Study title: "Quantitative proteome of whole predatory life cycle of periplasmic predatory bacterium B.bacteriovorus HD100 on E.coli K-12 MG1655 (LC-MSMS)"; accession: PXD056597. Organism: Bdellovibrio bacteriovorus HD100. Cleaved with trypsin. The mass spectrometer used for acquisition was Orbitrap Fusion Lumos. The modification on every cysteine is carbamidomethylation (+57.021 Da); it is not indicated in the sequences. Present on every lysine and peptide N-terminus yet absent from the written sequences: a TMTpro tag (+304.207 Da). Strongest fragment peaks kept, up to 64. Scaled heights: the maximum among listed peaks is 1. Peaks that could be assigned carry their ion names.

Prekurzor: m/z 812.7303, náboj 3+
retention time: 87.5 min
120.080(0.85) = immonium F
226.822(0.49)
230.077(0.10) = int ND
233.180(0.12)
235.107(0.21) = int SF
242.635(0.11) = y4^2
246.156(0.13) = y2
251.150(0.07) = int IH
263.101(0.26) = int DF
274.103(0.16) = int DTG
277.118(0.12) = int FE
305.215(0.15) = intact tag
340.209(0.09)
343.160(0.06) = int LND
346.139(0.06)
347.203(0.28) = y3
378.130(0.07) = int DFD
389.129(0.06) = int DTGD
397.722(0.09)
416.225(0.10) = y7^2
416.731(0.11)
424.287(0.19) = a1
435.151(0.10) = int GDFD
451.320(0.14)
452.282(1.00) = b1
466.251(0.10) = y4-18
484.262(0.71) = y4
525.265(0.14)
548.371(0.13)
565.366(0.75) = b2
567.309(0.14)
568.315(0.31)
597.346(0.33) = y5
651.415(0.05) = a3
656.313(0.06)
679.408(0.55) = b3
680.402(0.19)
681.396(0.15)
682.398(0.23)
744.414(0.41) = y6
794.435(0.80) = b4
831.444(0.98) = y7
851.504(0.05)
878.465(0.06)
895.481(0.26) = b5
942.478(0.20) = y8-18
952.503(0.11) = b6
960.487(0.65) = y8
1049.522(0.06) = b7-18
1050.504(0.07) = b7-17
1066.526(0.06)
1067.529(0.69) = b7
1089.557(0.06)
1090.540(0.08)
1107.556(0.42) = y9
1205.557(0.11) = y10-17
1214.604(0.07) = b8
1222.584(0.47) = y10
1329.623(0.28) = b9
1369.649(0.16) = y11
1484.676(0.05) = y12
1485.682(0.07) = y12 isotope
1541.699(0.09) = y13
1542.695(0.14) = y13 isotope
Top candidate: FLNDTGDFDFESFIHTAR (near certain, 99%)
Elemental formula: C105[13C]7H159N25[15N]2O34; Calculated monoisotopic mass: 2435.1718 Da; Cleavages seen: 16 of 17; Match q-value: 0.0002; Protein match: Vitamin B12-dependent ribonucleotide reductase (nrdJ, Q6MNP6); Position in protein: 399-416; Residues the ladder does not order: A17-R18